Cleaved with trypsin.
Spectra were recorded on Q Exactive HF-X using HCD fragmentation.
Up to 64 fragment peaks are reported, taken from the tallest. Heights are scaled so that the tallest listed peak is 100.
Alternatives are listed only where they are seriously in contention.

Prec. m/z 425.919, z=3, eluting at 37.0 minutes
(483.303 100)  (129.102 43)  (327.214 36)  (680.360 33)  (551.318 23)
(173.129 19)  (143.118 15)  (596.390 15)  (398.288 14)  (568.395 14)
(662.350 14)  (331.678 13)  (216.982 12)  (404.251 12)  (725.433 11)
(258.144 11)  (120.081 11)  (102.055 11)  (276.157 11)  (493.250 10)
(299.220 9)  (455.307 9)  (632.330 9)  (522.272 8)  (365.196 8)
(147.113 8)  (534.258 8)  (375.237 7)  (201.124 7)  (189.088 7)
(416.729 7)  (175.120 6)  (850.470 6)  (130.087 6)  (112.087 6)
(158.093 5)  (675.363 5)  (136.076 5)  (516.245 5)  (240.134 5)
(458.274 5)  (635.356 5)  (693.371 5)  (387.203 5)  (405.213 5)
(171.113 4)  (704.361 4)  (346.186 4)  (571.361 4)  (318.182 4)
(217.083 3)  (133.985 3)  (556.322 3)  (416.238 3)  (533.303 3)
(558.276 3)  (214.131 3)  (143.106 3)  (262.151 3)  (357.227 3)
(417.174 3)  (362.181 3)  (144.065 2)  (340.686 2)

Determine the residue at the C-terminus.
The residue is lysine (K).

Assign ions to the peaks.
[(147.11, "y1+"), (276.16, "y2+"), (404.25, "y3+"), (551.32, "y4+"), (680.36, "y5+"), (340.69, "y5++"), (850.47, "y7+"), (214.13, "b2+"), (327.21, "b3+"), (483.30, "b5+"), (596.39, "b6+"), (725.43, "b7+"), (129.10, "y1-H2O+"), (130.09, "y1-NH3+"), (258.14, "y2-H2O+"), (533.30, "y4-H2O+"), (662.35, "y5-H2O+"), (331.68, "y5-H2O++"), (416.73, "y7-H2O++"), (556.32, "b10-H2O++"), (299.22, "a3+"), (455.31, "a5+"), (568.40, "a6+"), (143.12, "int GL-CO"), (171.11, "int GL"), (387.20, "int EFK-H2O"), (405.21, "int EFK"), (534.26, "int EFKE"), (102.06, "imm. E"), (112.09, "imm. R-NH3"), (120.08, "imm. F")]

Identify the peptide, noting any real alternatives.
RGLVGIEFKEK
Assignment confidence: 99%

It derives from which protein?
Desmoplakin (Dsp, E9Q557), residues 2330 to 2340.